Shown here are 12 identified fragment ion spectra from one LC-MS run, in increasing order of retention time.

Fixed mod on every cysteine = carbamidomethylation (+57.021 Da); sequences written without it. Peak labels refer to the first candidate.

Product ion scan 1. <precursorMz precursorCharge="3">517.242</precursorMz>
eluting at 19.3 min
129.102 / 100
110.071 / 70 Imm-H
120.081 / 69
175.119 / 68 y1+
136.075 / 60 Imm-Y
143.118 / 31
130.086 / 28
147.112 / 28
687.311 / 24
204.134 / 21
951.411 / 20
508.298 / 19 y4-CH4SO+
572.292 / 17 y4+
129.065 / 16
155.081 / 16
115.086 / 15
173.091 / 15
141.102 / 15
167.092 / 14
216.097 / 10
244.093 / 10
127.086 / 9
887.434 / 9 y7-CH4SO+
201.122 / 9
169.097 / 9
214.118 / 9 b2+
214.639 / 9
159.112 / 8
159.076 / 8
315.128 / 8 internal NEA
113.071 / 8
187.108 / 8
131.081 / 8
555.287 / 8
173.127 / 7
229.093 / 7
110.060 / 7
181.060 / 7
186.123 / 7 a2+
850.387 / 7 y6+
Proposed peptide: VNNEAATYDHM(ox)LR
Confidence in the match: high, 90%
PTMs: oxidation on M11
Explained intensity: 33%
From protein: Translocator of the inner chloroplast envelope membrane 110k (Tic110, B7GEF3)
Protein's organism: Phaeodactylum tricornutum

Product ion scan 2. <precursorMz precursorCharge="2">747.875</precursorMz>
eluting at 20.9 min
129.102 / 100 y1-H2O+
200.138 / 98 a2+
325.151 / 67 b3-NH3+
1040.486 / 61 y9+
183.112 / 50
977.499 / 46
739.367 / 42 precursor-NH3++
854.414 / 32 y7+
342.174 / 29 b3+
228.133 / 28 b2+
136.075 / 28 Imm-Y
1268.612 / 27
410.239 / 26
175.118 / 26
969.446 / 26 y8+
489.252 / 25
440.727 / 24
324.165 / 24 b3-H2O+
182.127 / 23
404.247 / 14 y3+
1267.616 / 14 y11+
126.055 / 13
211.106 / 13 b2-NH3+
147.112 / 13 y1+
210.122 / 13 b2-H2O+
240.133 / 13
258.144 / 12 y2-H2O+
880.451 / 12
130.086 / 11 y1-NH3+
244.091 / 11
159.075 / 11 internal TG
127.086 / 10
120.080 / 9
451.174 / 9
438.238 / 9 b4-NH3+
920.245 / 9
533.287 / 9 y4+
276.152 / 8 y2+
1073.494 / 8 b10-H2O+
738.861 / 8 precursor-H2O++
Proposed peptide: QVNIADTGYEKEK
Confidence in the match: very high, 99%
PTMs: none
Explained intensity: 67%
From protein: Chaperonin GroEL, chloroplastic (groEL, A0T0H6)
Protein's organism: Phaeodactylum tricornutum

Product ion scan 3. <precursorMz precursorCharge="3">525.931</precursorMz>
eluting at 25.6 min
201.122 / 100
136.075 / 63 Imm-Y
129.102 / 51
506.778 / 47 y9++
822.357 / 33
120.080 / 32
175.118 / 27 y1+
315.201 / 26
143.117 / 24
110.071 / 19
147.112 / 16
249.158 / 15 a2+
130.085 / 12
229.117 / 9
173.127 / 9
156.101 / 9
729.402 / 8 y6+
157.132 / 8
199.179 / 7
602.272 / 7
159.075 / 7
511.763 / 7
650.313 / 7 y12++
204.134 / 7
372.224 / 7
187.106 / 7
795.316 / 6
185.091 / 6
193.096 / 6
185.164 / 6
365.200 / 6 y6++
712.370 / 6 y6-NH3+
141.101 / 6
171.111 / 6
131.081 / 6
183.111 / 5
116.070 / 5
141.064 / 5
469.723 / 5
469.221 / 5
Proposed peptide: LYGDDPSVPEATRR
Confidence in the match: high, 90%
PTMs: none
Explained intensity: 28%
From protein: ATP-dependent RNA helicase (PHATRDRAFT_43245, B7FR43)
Protein's organism: Phaeodactylum tricornutum

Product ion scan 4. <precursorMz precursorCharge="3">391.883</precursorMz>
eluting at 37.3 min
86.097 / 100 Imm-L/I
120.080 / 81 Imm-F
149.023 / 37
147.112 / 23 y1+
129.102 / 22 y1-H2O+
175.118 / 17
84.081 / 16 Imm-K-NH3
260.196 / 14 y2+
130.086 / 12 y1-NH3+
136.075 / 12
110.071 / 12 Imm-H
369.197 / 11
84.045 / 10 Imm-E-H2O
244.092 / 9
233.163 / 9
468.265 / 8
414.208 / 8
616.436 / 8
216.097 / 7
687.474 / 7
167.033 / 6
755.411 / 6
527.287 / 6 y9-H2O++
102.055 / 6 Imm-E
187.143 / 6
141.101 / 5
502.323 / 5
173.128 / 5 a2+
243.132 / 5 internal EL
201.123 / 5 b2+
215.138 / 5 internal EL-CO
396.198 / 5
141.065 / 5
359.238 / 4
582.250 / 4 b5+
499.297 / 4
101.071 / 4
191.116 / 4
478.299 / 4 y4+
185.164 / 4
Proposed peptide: TVHDELAFIK at M+1
Confidence in the match: high, 90%
PTMs: none
Explained intensity: 63%

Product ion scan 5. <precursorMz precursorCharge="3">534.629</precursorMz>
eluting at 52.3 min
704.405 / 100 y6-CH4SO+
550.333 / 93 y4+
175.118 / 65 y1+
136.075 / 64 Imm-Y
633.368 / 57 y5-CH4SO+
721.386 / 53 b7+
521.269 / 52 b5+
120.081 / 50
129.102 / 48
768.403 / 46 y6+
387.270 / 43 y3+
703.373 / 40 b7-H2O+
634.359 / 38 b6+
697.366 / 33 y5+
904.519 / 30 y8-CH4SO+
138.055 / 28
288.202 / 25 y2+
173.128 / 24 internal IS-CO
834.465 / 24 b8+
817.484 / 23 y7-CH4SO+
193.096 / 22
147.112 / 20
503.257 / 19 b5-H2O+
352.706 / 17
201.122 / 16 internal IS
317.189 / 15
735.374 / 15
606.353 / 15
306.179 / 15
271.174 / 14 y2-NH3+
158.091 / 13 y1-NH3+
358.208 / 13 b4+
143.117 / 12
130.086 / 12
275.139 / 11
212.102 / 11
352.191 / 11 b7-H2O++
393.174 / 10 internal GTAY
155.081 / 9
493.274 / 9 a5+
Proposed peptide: KGTAYISIAM(ox)YVIR
Confidence in the match: very high, 99%
PTMs: oxidation on M10
Explained intensity: 75%
From protein: Iron starvation induced protein (ISIP2A, B7FYL2)
Protein's organism: Phaeodactylum tricornutum

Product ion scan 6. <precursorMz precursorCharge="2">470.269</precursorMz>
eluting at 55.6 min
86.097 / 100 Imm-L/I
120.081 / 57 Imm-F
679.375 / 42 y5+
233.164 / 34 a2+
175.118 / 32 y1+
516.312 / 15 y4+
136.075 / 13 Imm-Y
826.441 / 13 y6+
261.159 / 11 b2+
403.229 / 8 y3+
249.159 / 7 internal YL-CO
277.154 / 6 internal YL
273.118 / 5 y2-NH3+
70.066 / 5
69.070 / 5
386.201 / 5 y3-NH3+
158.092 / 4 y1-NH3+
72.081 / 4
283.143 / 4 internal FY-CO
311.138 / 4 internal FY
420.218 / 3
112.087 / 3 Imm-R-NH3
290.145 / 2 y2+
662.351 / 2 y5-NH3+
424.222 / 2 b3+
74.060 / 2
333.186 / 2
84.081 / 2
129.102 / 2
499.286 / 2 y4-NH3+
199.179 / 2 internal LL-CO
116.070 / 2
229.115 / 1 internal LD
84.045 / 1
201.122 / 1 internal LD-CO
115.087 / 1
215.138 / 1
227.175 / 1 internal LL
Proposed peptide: IFYLLDR
Confidence in the match: very high, 99%
PTMs: none
Explained intensity: 93%
From protein: ABC transmembrane type-1 domain-containing protein (PTTT1_LOCUS41032, A0A8J9TAL0)
Protein's organism: Phaeodactylum tricornutum

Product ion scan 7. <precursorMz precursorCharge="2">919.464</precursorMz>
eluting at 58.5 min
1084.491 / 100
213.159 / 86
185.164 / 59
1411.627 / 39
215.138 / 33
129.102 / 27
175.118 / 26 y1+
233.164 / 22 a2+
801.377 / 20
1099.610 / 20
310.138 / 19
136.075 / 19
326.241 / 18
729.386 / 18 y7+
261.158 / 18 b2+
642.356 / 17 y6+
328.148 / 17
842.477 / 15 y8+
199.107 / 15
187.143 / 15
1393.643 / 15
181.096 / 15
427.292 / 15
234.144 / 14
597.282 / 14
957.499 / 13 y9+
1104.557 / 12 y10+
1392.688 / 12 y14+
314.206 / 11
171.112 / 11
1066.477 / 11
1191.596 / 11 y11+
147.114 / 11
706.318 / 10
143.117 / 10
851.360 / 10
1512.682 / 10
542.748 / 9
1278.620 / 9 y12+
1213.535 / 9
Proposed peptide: LFANGGSSFDLSGPVVDR
Confidence in the match: high, 90%
PTMs: none
Explained intensity: 21%
From protein: Xanthine dehydrogenase (PHATRDRAFT_15968, B7GAV1)
Protein's organism: Phaeodactylum tricornutum

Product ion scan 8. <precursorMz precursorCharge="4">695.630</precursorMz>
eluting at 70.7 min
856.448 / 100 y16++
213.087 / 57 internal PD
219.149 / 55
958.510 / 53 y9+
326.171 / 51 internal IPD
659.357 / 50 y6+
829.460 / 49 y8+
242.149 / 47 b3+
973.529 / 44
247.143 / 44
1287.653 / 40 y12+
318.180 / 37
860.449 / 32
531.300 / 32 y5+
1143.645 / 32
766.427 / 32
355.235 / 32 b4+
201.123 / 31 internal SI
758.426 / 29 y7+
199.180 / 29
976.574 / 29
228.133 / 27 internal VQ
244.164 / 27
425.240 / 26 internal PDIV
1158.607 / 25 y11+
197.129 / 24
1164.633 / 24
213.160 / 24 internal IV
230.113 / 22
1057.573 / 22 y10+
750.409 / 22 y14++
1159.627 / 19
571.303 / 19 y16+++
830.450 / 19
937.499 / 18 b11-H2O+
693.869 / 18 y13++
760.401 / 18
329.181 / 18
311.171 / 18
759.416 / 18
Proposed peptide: VAAIIGQGGTSIPDIVETVEAVQGGNKR
Confidence in the match: high, 90%
PTMs: none
Explained intensity: 59%
From protein: Nodulation protein E (PTTT1_LOCUS35120, A0A8J9SRF5)
Protein's organism: Phaeodactylum tricornutum

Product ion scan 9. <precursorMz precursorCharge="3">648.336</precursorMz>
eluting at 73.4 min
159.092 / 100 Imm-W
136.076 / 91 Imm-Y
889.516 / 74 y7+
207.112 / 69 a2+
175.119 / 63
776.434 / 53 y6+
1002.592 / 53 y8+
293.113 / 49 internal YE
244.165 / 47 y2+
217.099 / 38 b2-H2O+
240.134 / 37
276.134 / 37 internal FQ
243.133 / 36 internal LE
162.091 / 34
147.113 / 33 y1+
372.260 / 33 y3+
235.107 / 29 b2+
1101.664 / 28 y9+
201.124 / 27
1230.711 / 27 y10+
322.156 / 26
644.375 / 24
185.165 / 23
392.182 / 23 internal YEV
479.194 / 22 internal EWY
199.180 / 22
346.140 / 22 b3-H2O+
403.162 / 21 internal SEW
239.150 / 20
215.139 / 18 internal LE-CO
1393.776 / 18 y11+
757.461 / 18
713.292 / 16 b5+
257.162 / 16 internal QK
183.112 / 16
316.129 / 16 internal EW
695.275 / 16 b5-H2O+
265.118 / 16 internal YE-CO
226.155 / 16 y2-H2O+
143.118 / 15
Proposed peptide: FSEWYEVILEFQKPK
Confidence in the match: very high, 99%
PTMs: none
Explained intensity: 76%
From protein: Signal peptidase complex subunit 2 (PTTT1_LOCUS23744, A0A8J9S6Q0)
Protein's organism: Phaeodactylum tricornutum

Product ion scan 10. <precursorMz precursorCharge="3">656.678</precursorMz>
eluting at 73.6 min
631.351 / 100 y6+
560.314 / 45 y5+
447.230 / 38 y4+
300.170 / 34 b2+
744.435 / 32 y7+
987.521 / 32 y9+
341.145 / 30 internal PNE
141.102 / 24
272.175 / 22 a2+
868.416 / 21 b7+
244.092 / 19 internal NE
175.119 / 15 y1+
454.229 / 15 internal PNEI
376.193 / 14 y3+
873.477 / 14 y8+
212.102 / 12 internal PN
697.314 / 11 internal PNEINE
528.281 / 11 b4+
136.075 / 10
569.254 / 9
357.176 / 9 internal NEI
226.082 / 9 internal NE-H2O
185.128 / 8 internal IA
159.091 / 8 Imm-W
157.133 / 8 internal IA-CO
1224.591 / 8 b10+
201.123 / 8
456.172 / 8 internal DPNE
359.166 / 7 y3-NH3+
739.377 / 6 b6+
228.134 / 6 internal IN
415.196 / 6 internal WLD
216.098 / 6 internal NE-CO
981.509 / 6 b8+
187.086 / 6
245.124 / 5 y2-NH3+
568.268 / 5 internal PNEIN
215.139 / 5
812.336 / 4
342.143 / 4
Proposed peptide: IWLDPNEINEIALANSR
Confidence in the match: very high, 99%
PTMs: none
Explained intensity: 89%
From protein: Ribosomal protein L19 (PHATRDRAFT_30262, B7GAA5)
Protein's organism: Phaeodactylum tricornutum

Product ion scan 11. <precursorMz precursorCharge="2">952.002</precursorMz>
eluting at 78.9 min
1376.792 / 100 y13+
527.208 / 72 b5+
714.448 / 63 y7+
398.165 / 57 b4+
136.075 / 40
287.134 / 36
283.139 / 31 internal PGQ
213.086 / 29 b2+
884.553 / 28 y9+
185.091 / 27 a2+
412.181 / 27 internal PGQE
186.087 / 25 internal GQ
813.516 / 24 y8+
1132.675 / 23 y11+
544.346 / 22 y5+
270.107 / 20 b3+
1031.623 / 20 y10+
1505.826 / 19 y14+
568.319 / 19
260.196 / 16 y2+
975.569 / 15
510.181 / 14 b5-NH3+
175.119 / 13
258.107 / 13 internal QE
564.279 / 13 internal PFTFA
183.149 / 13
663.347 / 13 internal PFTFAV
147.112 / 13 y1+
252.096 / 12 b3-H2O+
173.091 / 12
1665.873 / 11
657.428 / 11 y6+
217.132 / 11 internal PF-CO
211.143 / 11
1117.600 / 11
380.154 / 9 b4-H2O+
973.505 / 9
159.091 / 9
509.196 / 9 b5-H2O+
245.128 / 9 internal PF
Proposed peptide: DPGQEPFTFAVGLGQVIK
Confidence in the match: very high, 99%
PTMs: none
Explained intensity: 79%
From protein: peptidylprolyl isomerase (PHATRDRAFT_51271, B7GDL9)
Protein's organism: Phaeodactylum tricornutum

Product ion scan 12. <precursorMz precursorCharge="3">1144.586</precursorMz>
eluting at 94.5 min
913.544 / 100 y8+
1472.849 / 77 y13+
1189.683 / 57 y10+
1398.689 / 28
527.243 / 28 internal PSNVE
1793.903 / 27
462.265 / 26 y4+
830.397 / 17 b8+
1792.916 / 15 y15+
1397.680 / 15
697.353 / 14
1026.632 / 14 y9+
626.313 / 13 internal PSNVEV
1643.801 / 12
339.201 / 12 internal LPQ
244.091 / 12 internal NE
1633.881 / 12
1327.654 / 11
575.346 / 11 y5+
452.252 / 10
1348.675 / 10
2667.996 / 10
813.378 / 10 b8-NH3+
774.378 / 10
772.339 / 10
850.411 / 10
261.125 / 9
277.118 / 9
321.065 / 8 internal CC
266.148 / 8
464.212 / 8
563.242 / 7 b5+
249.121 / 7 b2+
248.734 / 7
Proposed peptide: TFNEAGPIPSNVEVAICCPSVYLPQLLSSLR
Confidence in the match: high, 90%
PTMs: only the fixed ones
Explained intensity: 65%
From protein: Triosephosphate isomerase (PTTT1_LOCUS40567, A0A8J9T2Y1)
Protein's organism: Phaeodactylum tricornutum

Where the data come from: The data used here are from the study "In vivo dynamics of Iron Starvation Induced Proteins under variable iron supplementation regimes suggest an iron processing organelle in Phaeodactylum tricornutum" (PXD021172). The sample originates from Phaeodactylum tricornutum. The sample: material: cells. Digestion enzyme: trypsin. MS/MS acquired on Q Exactive Plus.